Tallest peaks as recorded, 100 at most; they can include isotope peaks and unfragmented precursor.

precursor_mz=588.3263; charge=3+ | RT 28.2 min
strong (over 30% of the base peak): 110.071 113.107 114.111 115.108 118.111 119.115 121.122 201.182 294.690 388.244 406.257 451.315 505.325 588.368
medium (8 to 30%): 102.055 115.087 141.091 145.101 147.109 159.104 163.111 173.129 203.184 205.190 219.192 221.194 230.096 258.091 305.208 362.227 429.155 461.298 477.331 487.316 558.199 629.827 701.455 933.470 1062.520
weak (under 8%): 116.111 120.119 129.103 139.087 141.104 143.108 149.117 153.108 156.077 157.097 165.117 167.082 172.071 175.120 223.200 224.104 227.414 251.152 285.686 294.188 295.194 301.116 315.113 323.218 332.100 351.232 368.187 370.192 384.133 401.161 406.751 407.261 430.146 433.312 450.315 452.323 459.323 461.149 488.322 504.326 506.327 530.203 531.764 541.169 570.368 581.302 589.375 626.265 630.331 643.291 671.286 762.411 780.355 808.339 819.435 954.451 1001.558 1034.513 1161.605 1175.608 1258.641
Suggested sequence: (itraq8)-TVPC(cam)GNELHK(itraq8), probability 0.99
Mods: an iTRAQ 8-plex tag on the N-terminus, carbamidomethylation on C4 and an iTRAQ 8-plex tag on K10; Calculated mass: 1761.9657 Da; Precursor error: -4.9 ppm; Intensity explained: 68%; Bonds covered: 9 of 9; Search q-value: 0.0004; Measured neutral mass: 1761.957 Da; Residues whose order the peaks leave open: none
Peak assignments: reporter ion (113.107), imm(H) (110.071), reporter ion (114.111), reporter ion (115.108), reporter ion (118.111), b2 (505.325), reporter ion (119.115), reporter ion (121.122), y1 (451.315), b1 (406.257), y2^2 (294.690), b2-18 (487.316), int. PC(cam)GNE (558.199), a2 (477.331), int. PC(cam) (258.091), int. PC(cam)GN (429.155), imm(E) (102.055), b7 (1062.520), int. PC(cam)-28 (230.096), y8^2 (629.827), b6 (933.470), y3 (701.455), b5 (819.435), b2 M+1 (506.327), int. PC(cam)G (315.113), y8 (1258.641), y7^2 (581.302), y6 (1001.558), b4 (762.411), y3^2 (351.232), y2-18 (570.368), int. C(cam)GN (332.100), a7 (1034.513), int. GN (172.071), y7 (1161.605), reporter ion (120.119), y4-18^2 (406.751), reporter ion (116.111), y2^2 M+1 (295.194), b1 M+1 (407.261), y8^2 M+1 (630.331), b8 (1175.608), b2-18 M+1 (488.322)

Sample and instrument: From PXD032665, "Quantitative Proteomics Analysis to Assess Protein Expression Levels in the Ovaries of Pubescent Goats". The specimen is from Capra hircus. The sample: strain: Anhui white goat; material: ovary; itraq mix: prepubertal and pubertal ovaries. The proteins underwent trypsin digestion. The spectra were recorded on Q Exactive HF.